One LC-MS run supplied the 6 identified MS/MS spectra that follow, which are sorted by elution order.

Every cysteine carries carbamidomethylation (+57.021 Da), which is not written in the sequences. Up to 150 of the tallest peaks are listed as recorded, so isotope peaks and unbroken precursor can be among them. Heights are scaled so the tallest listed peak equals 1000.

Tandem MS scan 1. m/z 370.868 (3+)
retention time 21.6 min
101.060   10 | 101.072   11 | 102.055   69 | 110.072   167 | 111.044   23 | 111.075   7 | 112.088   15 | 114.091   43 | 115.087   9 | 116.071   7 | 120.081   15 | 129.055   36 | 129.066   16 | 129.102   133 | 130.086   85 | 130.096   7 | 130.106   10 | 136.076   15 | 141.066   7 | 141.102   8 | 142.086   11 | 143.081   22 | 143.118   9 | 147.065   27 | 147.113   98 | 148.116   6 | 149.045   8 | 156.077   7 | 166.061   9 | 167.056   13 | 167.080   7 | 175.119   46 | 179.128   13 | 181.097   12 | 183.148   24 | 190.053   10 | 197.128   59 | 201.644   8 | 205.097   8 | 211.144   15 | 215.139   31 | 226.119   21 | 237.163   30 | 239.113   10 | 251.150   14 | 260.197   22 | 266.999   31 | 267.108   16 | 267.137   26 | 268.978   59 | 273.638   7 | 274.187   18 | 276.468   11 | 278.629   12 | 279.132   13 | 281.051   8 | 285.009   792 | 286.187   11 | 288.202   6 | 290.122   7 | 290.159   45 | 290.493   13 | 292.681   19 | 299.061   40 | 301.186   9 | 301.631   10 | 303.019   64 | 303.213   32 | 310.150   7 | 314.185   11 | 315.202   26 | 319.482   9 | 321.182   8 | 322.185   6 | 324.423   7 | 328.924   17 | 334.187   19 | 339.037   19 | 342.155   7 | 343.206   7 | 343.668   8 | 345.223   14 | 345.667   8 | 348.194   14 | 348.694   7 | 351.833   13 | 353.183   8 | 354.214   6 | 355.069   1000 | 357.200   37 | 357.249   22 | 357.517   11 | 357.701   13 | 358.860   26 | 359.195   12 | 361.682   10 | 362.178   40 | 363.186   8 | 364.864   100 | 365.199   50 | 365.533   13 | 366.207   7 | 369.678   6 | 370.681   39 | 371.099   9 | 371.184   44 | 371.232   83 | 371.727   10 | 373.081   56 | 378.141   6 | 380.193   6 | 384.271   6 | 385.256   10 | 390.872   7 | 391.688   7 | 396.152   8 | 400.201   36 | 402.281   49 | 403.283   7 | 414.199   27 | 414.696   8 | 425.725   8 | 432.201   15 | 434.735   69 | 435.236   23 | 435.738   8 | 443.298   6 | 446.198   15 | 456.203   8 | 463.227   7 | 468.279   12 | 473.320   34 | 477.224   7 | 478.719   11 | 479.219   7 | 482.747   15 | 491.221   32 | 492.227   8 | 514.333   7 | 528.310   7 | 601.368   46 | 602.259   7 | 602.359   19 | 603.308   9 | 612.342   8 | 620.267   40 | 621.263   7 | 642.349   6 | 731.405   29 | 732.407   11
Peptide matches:
1. ELHEEAVRK (prob. 99%)
Share of listed intensity explained: 29%
Cleavages seen: 7 of 8
Neutral mass: 1109.582 Da
Stretches of unproven order: E1-L2
Ion assignments:
  102.055 a1
  110.072 imm(H)
  111.075 imm(H) isotope
  112.088 imm(R-NH3)
  129.102 y1-H2O
  130.086 y1-NH3
  130.106 y1-H2O isotope
  147.113 y1
  148.116 y1 isotope
  201.644 y3(2+)
  215.139 a2
  237.163 y4(2+)
  286.187 y2-NH3
  290.159 y7(3+)
  290.493 y7(3+) isotope
  292.681 y5-H2O(2+)
  303.213 y2
  357.200 y6-H2O(2+)
  357.701 y6-H2O(2+) isotope
  362.178 b3-H2O
  364.864 prec-H2O(3+)
  365.199 prec-H2O(3+) isotope
  365.533 prec-H2O(3+) 2nd isotope
  366.207 y6(2+)
  378.141 internal HEE-H2O
  380.193 b3
  384.271 y3-H2O
  385.256 y3-NH3
  396.152 internal HEE
  402.281 y3
  403.283 y3 isotope
  425.725 y7-H2O(2+)
  434.735 y7(2+)
  435.236 y7(2+) isotope
  435.738 y7(2+) 2nd isotope
  473.320 y4
  482.747 b8(2+)
  491.221 b4-H2O
  492.227 b4-H2O isotope
  602.359 y5
  620.267 b5-H2O
  731.405 y6
  732.407 y6 isotope

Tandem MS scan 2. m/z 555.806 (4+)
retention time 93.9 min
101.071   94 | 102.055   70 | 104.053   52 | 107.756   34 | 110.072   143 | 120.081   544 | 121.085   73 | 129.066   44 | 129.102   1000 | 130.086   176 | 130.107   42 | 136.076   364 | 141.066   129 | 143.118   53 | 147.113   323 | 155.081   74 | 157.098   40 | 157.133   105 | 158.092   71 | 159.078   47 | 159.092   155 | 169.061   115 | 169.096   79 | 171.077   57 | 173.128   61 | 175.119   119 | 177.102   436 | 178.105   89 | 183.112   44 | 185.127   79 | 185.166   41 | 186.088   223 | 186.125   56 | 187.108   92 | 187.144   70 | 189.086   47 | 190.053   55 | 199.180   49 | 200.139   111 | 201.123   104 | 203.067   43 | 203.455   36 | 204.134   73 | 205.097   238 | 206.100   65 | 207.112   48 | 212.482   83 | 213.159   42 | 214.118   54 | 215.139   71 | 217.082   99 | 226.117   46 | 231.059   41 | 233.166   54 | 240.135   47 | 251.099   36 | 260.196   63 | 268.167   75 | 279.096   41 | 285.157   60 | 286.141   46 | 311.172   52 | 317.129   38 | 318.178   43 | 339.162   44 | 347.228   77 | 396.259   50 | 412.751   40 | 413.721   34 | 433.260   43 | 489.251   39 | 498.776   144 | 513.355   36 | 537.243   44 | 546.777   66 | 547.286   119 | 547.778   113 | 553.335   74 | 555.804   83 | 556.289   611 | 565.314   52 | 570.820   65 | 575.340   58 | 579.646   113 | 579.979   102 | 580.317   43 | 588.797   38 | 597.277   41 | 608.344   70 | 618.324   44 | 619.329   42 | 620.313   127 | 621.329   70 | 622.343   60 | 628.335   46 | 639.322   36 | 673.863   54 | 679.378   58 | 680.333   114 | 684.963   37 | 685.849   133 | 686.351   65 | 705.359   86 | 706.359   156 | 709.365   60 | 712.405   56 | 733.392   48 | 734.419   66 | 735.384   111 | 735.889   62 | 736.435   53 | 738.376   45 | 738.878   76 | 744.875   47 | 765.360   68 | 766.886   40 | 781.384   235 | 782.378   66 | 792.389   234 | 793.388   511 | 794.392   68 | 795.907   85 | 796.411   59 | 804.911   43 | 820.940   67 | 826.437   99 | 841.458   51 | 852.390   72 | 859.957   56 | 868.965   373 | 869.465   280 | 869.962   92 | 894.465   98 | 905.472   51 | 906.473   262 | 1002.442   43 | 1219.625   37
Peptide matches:
1. ANVAKPGLVDDFEKKYNALK (prob. 99%)
Share of listed intensity explained: 39%
Cleavages seen: 13 of 19
Neutral mass: 2219.195 Da
Stretches of unproven order: A1-N2, G7-L8, F12-K14, Y16-A18
Ion assignments:
  102.055 imm(E)
  120.081 imm(F)
  121.085 imm(F) isotope
  129.102 y1-H2O
  130.086 y1-NH3
  130.107 y1-H2O isotope
  136.076 imm(Y)
  147.113 y1
  158.092 a2
  169.061 b2-NH3
  186.088 b2
  260.196 y2
  268.167 internal PGL
  285.157 b3
  311.172 b7-NH3(2+)
  339.162 b4-NH3
  396.259 internal VAKP
  547.286 y14(3+)
  555.804 prec(4+)
  570.820 y9(2+)
  579.646 y15(3+)
  579.979 y15(3+) isotope
  580.317 y15(3+) 2nd isotope
  608.344 y5
  621.329 b7-NH3
  622.343 y16(3+)
  628.335 y10(2+)
  685.849 y11(2+)
  686.351 y11(2+) isotope
  734.419 b8-NH3
  735.384 y12(2+)
  735.889 y12(2+) isotope
  736.435 y6
  859.957 y15-H2O(2+)
  868.965 y15(2+)
  869.465 y15(2+) isotope
  869.962 y15(2+) 2nd isotope

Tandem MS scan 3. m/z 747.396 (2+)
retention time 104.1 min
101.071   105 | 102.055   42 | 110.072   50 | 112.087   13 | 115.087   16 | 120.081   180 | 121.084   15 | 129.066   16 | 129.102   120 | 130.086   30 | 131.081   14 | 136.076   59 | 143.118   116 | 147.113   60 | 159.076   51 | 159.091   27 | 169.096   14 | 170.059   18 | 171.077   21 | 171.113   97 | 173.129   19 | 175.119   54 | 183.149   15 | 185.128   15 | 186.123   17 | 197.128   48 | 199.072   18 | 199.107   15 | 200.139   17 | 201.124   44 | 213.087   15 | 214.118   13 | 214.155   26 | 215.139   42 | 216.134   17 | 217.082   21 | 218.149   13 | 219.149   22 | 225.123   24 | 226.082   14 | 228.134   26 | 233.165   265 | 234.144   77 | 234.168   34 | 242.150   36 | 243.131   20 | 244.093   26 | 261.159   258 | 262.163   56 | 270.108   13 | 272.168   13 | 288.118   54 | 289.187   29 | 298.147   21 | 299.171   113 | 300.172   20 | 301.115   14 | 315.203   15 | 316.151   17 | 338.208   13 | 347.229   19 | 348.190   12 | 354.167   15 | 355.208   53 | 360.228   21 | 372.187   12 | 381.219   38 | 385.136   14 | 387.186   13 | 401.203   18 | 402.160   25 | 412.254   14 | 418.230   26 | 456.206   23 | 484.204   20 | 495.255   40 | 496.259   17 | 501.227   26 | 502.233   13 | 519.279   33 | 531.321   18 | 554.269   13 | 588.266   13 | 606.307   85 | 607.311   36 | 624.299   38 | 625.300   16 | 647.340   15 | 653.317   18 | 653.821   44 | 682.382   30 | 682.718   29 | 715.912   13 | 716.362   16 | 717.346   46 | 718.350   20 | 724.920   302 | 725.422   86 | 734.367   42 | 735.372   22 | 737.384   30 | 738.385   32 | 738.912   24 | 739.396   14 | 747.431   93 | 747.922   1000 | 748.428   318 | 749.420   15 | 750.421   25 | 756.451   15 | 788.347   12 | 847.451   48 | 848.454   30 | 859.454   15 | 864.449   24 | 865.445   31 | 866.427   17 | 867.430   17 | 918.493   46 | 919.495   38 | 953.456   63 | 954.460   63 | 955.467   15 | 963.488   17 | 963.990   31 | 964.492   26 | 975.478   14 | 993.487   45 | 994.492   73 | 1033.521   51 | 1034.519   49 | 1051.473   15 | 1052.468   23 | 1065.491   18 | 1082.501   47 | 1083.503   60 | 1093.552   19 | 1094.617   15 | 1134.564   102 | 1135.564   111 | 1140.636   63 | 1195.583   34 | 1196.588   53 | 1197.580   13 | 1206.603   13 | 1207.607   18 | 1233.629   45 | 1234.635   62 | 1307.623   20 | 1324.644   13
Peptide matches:
1. LFVTDALQSGDISK (prob. 99%)
Share of listed intensity explained: 33%
Cleavages seen: 11 of 13
Neutral mass: 1492.777 Da
Stretches of unproven order: L1-F2, G10-D11
Ion assignments:
  101.071 imm(Q)
  120.081 imm(F)
  121.084 imm(F) isotope
  129.102 y1-H2O
  130.086 y1-NH3
  147.113 y1
  216.134 y2-H2O
  233.165 a2
  234.144 y2
  234.168 a2 isotope
  261.159 b2
  262.163 b2 isotope
  270.108 internal TDA-H2O
  288.118 internal TDA
  316.151 internal VTD
  347.229 y3
  348.190 internal FVT
  360.228 b3
  387.186 internal VTDA
  401.203 internal TDAL
  519.279 y5
  606.307 y6
  607.311 y6 isotope
  647.340 b6
  716.362 y7-H2O
  717.346 y7-NH3
  718.350 y7-NH3 isotope
  734.367 y7
  735.372 y7 isotope
  738.385 prec-H2O(2+)
  847.451 y8
  848.454 y8 isotope
  918.493 y9
  919.495 y9 isotope
  1033.521 y10
  1034.519 y10 isotope
  1134.564 y11
  1135.564 y11 isotope
  1233.629 y12
  1234.635 y12 isotope
Probable second peptide in the scan: AVQLESELENFSK (2+, m/z 747.38): b2 171.113, b3 299.171, b4 412.254, y4 495.255, y5 624.299, y6 737.384, y7 866.427, y8 953.456, y9 1082.501, y10 1195.583

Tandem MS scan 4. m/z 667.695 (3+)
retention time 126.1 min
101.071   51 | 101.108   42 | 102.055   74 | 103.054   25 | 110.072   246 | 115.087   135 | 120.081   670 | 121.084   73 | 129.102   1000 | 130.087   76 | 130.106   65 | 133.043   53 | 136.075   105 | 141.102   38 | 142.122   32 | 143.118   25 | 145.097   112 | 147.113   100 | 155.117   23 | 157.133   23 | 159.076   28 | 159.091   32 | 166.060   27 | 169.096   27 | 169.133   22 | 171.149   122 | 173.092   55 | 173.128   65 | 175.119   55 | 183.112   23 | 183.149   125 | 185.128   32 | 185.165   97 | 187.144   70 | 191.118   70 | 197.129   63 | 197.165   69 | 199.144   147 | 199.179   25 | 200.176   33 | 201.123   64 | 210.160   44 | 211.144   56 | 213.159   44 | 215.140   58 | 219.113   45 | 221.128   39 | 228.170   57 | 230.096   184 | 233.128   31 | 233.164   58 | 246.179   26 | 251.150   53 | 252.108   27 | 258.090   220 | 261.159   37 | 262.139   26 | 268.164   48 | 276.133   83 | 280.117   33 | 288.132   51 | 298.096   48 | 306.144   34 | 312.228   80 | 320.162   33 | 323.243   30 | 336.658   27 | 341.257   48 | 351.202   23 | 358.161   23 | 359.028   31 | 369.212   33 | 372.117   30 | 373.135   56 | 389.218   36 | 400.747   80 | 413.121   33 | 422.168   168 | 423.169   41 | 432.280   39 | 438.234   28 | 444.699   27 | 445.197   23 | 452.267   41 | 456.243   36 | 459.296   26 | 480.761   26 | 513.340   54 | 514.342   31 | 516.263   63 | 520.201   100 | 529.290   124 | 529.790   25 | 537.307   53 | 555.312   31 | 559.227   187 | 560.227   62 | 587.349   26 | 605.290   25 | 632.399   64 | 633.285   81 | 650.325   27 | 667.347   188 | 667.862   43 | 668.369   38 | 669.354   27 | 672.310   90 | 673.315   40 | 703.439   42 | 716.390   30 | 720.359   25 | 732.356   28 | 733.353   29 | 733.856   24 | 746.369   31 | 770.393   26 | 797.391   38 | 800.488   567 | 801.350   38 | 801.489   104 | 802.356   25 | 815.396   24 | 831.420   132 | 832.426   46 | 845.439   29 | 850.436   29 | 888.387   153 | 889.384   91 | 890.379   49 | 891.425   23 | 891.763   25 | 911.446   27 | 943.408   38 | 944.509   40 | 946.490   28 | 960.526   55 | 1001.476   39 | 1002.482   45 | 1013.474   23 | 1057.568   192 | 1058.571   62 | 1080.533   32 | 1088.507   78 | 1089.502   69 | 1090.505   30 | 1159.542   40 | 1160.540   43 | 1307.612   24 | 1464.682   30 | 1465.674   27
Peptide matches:
1. VVIFQEDIPCPASLSVVK (prob. 99%)
Share of listed intensity explained: 45%
Cleavages seen: 15 of 17
Neutral mass: 2000.063 Da
Stretches of unproven order: S13-L14
Ion assignments:
  101.071 imm(Q)
  101.108 imm(K)
  102.055 imm(E)
  120.081 imm(F)
  121.084 imm(F) isotope
  129.102 y1-H2O
  130.087 y1-NH3
  130.106 y1-H2O isotope
  133.043 imm(C(cam))
  147.113 y1
  171.149 a2
  173.128 y3(2+)
  199.144 b2
  228.170 y2-H2O
  246.179 y2
  312.228 b3
  358.161 internal EDI
  369.212 internal PASL
  373.135 internal QED
  389.218 internal IFQ
  400.747 y8(2+)
  432.280 y4
  456.243 internal PASLS
  459.296 b4
  480.761 y9(2+)
  520.201 internal FQED
  529.290 y10(2+)
  529.790 y10(2+) isotope
  555.312 internal PASLSV
  587.349 b5
  632.399 y6
  703.439 y7
  716.390 b6
  800.488 y8
  801.489 y8 isotope
  831.420 b7
  832.426 b7 isotope
  845.439 y15(2+)
  944.509 b8
  960.526 y9
  1057.568 y10
  1058.571 y10 isotope

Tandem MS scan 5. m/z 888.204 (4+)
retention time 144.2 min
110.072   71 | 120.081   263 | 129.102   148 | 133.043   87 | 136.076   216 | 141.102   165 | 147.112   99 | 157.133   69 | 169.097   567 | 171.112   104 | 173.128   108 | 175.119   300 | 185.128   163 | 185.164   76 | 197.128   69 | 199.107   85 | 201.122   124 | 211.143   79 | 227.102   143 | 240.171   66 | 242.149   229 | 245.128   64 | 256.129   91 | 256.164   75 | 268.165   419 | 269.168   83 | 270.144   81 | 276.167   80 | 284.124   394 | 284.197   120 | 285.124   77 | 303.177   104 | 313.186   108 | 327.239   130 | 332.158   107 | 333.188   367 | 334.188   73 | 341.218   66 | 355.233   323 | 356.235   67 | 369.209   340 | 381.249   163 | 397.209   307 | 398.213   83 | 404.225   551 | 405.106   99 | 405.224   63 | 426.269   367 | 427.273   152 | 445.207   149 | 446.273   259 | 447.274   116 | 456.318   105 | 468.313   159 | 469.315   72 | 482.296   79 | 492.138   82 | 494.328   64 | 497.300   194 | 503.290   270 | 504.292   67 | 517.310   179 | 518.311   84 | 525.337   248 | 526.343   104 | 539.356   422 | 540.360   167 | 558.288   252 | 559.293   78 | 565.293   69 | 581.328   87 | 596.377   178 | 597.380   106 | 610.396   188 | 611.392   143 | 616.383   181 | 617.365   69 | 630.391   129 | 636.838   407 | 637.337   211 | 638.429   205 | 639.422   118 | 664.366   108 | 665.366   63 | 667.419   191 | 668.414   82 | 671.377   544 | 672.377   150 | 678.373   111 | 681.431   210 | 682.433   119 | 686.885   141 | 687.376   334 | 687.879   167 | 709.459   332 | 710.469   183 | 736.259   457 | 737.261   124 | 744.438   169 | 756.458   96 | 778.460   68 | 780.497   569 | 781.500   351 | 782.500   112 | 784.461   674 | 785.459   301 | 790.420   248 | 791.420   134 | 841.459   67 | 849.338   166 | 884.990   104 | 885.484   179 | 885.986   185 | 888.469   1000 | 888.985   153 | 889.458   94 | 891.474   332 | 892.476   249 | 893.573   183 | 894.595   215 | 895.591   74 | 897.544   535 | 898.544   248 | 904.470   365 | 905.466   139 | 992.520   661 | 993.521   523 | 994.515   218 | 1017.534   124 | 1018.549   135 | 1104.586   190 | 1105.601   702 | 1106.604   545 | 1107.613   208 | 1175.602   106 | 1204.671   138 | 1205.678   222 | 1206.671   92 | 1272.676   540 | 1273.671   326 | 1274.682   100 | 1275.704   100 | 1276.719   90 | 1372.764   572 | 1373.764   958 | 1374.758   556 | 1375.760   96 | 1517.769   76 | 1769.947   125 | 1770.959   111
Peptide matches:
1. LPAFELLIPFSCEDLSSLGSTPASLCQLVTQR (prob. 99%)
Share of listed intensity explained: 29%
Cleavages seen: 18 of 31
Neutral mass: 3548.787 Da
Stretches of unproven order: L1-P2, A3-E5, P9-E13, D14-S20
Ion assignments:
  120.081 imm(F)
  133.043 imm(C(cam))
  175.119 y1
  211.143 b2
  256.129 internal PAS
  270.144 internal TPA
  303.177 y2
  332.158 internal PFS
  341.218 internal QLV
  404.225 y3
  405.106 internal CED
  445.207 internal PAFE
  492.138 internal SCED
  503.290 y4
  504.292 y4 isotope
  558.288 b5
  559.293 b5 isotope
  616.383 y5
  636.838 y11(2+)
  637.337 y11(2+) isotope
  671.377 b6
  672.377 b6 isotope
  687.376 y12(2+)
  687.879 y12(2+) isotope
  736.259 internal PFSCED
  737.261 internal PFSCED isotope
  744.438 y6
  784.461 b7
  785.459 b7 isotope
  897.544 b8
  898.544 b8 isotope
  904.470 y7
  905.466 y7 isotope
  1017.534 y8
  1104.586 y9
  1175.602 y10
  1272.676 y11
  1273.671 y11 isotope
  1274.682 y11 2nd isotope
  1517.769 b13
Probable second peptide in the scan: IAVALAVAAIPEGLPAVITTCLALGTR (3+, m/z 887.85): b2 185.128, y2 276.167, b3 284.197, y3 333.188, b4 355.233, y4 446.273, y5 517.310, b6 539.356, y6 630.391, b8 709.459, b9 780.497, y7 790.420, y8 891.474, y9 992.520, y10 1105.601, y11 1204.671, y12 1275.704, y13 1372.764

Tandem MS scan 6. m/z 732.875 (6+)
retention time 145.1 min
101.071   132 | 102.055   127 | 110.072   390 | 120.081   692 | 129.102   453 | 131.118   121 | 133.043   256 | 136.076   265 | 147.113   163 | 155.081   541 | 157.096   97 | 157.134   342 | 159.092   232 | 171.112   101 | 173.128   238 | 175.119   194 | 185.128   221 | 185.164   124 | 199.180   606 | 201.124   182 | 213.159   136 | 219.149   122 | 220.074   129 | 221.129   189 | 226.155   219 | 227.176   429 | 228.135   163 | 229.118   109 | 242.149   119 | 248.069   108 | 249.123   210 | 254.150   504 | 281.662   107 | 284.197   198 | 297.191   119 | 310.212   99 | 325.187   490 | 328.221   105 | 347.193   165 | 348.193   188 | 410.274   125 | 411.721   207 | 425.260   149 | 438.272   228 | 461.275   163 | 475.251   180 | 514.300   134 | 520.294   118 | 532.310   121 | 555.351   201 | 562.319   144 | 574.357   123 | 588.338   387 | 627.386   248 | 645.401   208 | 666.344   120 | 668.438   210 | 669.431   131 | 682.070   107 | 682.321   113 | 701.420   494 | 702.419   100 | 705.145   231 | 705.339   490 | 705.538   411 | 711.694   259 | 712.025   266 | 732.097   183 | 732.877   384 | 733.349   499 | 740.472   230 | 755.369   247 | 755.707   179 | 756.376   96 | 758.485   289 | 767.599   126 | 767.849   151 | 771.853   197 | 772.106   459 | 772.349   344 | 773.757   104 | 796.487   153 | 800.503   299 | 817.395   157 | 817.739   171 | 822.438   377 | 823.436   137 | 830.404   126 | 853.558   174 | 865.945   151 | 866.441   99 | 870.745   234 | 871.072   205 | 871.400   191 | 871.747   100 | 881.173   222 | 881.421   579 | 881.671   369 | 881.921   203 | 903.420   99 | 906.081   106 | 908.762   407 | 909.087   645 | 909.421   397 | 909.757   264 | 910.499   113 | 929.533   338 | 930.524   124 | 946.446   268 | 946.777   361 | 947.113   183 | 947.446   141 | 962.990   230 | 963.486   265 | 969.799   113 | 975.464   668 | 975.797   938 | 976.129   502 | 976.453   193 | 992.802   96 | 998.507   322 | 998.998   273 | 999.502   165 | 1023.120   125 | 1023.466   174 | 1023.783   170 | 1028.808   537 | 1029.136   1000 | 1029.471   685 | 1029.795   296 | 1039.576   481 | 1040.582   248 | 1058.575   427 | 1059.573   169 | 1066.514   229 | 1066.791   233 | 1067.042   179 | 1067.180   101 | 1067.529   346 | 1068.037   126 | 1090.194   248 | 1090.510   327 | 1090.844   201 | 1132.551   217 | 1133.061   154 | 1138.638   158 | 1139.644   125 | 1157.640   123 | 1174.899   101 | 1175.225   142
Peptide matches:
1. LLTFVLALPGVALCSLNCWMHAGHHERPEFIPYHHLR (prob. 99%)
Share of listed intensity explained: 47%
Cleavages seen: 21 of 36
Neutral mass: 4391.206 Da
Stretches of unproven order: F4-V5, L6-A7, L8-V11, G23-H24, H25-I31, P32-Y33, H35-L36
Ion assignments:
  102.055 imm(E)
  110.072 imm(H)
  120.081 imm(F)
  133.043 imm(C(cam))
  136.076 imm(Y)
  159.092 imm(W)
  175.119 y1
  199.180 a2
  227.176 b2
  228.135 internal GVA
  254.150 internal PGV
  281.662 y4(2+)
  284.197 internal VLA
  310.212 b3-H2O
  325.187 internal PGVA
  328.221 b3
  348.193 internal TFV
  411.721 y6(2+)
  425.260 y3
  438.272 internal PGVAL
  461.275 internal LTFV
  562.319 y4
  574.357 b5
  669.431 b6-H2O
  711.694 y17(3+)
  712.025 y17(3+) isotope
  732.877 prec(6+)
  740.472 b7-H2O
  755.369 y18(3+)
  755.707 y18(3+) isotope
  758.485 b7
  817.395 y19(3+)
  822.438 y6
  823.436 y6 isotope
  853.558 b8-H2O
  865.945 y13(2+)
  866.441 y13(2+) isotope
  870.745 y20(3+)
  871.072 y20(3+) isotope
  871.400 y20(3+) 2nd isotope
  908.762 y21(3+)
  946.446 y22(3+)
  946.777 y22(3+) isotope
  947.113 y22(3+) 2nd isotope
  947.446 y22(3+) 3rd isotope
  962.990 y15(2+)
  963.486 y15(2+) isotope
  975.464 y23(3+)
  975.797 y23(3+) isotope
  976.129 y23(3+) 2nd isotope
  998.507 y16(2+)
  1028.808 y24(3+)
  1029.136 y24(3+) isotope
  1029.471 y24(3+) 2nd isotope
  1066.514 y25(3+)
  1067.042 y17(2+)
  1090.194 y26(3+)
  1132.551 y18(2+)
  1133.061 y18(2+) isotope

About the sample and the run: Organism(s): Mus musculus. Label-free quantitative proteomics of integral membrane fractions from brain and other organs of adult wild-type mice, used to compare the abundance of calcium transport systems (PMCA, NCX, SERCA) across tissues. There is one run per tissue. Enzyme: trypsin.